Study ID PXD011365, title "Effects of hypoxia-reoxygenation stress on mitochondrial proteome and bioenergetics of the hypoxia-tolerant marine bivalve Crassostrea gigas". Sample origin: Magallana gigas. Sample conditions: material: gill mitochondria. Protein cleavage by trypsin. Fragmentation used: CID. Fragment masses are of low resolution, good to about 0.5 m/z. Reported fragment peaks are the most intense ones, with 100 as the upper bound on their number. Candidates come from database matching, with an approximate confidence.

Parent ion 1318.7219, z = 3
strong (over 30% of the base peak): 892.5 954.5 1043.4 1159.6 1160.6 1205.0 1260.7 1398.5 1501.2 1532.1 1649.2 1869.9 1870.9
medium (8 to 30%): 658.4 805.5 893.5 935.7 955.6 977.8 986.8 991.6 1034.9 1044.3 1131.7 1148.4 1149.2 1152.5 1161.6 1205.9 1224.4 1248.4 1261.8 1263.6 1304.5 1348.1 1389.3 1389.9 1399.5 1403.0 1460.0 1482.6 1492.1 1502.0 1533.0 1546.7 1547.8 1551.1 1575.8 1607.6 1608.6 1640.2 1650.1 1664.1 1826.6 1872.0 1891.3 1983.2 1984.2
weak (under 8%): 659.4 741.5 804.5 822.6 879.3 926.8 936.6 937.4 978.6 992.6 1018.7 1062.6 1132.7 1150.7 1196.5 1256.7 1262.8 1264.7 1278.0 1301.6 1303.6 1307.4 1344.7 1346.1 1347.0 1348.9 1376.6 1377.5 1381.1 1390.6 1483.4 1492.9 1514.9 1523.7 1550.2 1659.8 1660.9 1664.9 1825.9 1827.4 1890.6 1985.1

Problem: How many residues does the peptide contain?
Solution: Residues: 38.

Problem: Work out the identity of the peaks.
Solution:
658.4  y5
659.4  y5 isotope
741.5  b7
805.5  y6
892.5  y7
893.5  y7 isotope
935.7  y17²⁺ or y27³⁺
954.5  b9
955.6  b9 isotope
986.8  b20²⁺
991.6  y8
992.6  y8 isotope
1043.4  b21²⁺
1062.6  y9
1148.4  b23²⁺
1150.7  b11
1152.5  y33³⁺
1159.6  y10
1160.6  y10 isotope
1205.0  b24²⁺
1248.4  b25²⁺
1260.7  y11
1261.8  y11 isotope
1263.6  b12
1264.7  b12 isotope
1348.1  b27²⁺
1389.3  b28-H2O²⁺
1398.5  b28²⁺
1403.0  y27²⁺
1482.6  b30²⁺
1501.2  y29²⁺
1514.9  b15
1532.1  b31²⁺
1546.7  y14
1547.8  y14 isotope
1575.8  b32²⁺
1607.6  y31²⁺
1649.2  b33²⁺
1659.8  y15
1660.9  y15 isotope
1664.1  y32²⁺
1869.9  y17
1870.9  y17 isotope
1890.6  b37²⁺
1983.2  y18
1984.2  y18 isotope

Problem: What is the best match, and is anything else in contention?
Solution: GLDVDKINVPVIGGHSGVTIIPLLSQATPAVSFPQEER
Reliability: 0.99

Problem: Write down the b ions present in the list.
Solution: b7, b9, b11, b12, b15, b20, b21, b23, b24, b25, b27, b28, b30, b31, b32, b33 and b37.

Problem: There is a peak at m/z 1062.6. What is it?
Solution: The signal at m/z 1062.6 corresponds to y9, namely the last 9 residues (AVSFPQEER), charge 1+.